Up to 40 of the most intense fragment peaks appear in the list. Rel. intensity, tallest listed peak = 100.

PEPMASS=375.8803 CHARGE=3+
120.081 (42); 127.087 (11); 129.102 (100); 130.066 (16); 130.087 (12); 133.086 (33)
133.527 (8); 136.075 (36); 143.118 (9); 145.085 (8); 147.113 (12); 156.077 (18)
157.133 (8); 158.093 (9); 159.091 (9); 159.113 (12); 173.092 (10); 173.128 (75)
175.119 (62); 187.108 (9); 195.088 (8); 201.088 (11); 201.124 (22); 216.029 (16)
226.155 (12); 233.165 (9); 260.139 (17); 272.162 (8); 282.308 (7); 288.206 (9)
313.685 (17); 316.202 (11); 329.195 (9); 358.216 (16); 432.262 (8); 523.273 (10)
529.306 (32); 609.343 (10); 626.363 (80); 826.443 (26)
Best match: VSIAEPPKER
Conf.: confident, 99%
Calculated mass: 1124.6190 Da; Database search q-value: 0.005; Order taken from the database: V1-S2, A4-E5, K8-E9
Identified fragments:
ion	m/z
y1-NH3	158.09
a2	159.11
y1	175.12
b2	187.11
internal-SIA	272.16
y5++	313.69
y3	432.26
y4	529.31
y5	626.36
y7	826.44

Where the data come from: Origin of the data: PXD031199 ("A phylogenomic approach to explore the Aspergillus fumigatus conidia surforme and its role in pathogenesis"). Sample details: material: conidial surface peptides (trypsin shaving); medium: potato dextrose agar. Protease used: trypsin. The measurements were made on Q Exactive HF.